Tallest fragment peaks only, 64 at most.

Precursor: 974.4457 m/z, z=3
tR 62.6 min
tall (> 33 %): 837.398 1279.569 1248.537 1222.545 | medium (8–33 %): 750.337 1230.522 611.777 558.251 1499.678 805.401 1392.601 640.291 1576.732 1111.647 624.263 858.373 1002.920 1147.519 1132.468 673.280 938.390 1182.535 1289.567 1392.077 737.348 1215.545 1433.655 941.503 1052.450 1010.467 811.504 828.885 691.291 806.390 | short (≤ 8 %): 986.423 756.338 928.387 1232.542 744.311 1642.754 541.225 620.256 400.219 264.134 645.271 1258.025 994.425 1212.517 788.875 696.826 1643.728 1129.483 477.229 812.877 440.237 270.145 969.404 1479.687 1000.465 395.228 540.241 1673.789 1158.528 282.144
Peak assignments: {"477.229": "y4+", "624.263": "y5+", "737.348": "y6+", "1010.467": "y8+", "1222.545": "y10+", "611.777": "y10++", "1279.569": "y11+", "640.291": "y11++", "696.826": "y12++", "1479.687": "y13+", "1576.732": "y14+", "788.875": "y14++", "1673.789": "y15+", "837.398": "y15++", "1182.535": "y22++", "558.251": "b6+", "1248.537": "b13+", "1642.754": "b17+", "805.401": "y15-CH4SO++", "828.885": "y15-NH3++", "540.241": "b6-H2O+", "541.225": "b6-NH3+", "1230.522": "b13-H2O+", "756.338": "b16-H2O++", "812.877": "b17-H2O++", "264.134": "internal SPP-H2O", "282.144": "internal SPP", "395.228": "internal PPSL"}
Hits:
* ASGENVASKDDSSPPSLGPDC[Carbamidomethyl]LIM[Oxidation]NSEK	90%
Molecular formula: C118H193N33O49S2
Theoretical neutral mass: 2920.3066 Da
Mass error: +3.0 ppm
Backbone bonds with an ion: 11 of 27
Species: Homo sapiens
Order not fixed by the main ion series: A1-V6, A7-S13, P19-D20, C21-L22, N25-K28

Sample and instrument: The sample is from Homo sapiens. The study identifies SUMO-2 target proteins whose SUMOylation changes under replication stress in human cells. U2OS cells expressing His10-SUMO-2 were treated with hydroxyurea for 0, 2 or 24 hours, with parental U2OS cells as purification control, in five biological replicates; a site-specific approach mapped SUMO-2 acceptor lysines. The sample: strain: U2OS; treatment: hydroxyurea; time: 24 h; extract: His10-SUMO-2 conjugate purification (denaturing). Peptides were generated by digestion with trypsin. These are HCD spectra.